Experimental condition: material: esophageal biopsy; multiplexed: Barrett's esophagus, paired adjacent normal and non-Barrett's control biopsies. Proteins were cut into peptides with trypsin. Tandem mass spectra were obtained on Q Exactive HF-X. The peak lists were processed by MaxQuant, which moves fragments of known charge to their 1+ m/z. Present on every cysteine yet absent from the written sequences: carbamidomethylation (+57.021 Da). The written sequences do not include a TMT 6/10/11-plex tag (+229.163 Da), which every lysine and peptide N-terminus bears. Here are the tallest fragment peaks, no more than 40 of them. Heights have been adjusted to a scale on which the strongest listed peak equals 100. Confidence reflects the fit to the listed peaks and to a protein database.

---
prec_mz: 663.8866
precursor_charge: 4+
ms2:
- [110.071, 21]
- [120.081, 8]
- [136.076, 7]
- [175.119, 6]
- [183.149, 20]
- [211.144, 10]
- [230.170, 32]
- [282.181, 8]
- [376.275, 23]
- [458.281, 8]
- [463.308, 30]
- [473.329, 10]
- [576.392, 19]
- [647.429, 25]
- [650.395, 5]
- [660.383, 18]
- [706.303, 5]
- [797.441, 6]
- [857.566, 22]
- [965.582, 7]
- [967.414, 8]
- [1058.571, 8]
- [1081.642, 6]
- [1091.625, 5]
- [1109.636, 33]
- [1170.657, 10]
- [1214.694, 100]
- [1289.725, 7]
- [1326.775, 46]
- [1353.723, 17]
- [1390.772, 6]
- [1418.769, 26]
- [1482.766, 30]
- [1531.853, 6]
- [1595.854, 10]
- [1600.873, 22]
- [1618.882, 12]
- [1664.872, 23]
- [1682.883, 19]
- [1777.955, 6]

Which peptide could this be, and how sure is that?
QSYKGSPM[+15.9949]EISLPIALSK
Confidence in the match: 98%

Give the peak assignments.
376.28,y1 +K
463.31,y2 +S
576.39,y3 +L
647.43,y4 +A
857.57,y6 +PI
965.58,b4
1109.64,b6 +GS
1353.72,b8 +PM[+15.9949]
1482.77,b9 +E
1595.85,b10 +I
1682.88,b11 +S
1091.63,b6-H2O
1289.73,b8-CH4SO
1418.77,b9-CH4SO
1531.85,b10-CH4SO
1618.88,b11-CH4SO
1664.87,b11-H2O
1777.96,b12-H2O
1081.64,a6
183.15,int(LP-CO)
211.14,int(LP)
282.18,int(PIA)
136.08,Imm-Y
230.17,cleaved tag

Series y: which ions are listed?
y1, y2, y3, y4 and y6.